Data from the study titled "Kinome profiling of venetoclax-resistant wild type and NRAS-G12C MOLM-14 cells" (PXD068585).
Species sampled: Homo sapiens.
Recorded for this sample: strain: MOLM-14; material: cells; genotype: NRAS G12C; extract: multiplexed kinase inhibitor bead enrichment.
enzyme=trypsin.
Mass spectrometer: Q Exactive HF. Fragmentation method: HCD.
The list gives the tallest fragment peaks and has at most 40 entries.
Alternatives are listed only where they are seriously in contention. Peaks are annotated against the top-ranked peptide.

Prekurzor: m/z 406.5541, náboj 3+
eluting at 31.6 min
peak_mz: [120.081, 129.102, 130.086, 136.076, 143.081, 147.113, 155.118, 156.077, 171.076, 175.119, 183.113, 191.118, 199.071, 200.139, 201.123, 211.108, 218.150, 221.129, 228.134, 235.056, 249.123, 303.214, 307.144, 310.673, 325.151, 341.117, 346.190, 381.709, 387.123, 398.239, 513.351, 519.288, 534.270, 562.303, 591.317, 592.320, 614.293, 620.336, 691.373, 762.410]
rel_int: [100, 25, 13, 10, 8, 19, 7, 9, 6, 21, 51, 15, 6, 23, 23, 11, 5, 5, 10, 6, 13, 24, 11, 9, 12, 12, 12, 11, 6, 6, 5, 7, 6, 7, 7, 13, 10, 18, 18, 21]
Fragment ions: y(1) 175.119; y(2) 303.214; y(4) 519.288; y(5) 620.336; y(5)^2 310.673; y(6) 691.373; y(6)^2 346.190; y(7) 762.410; y(7)^2 381.709; b(2)-H2O 211.108; b(3)-H2O 325.151; a(2) 201.123; int(VNLA) 398.239
Best hit: EVNLAATTDKR [99%]
Mods: none | Explained intensity: 32% | Bond coverage: 6 of 10 | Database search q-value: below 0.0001 | Precursor neutral mass: 1216.640 Da | Order not fixed by the main ion series: E1-L4, T8-D9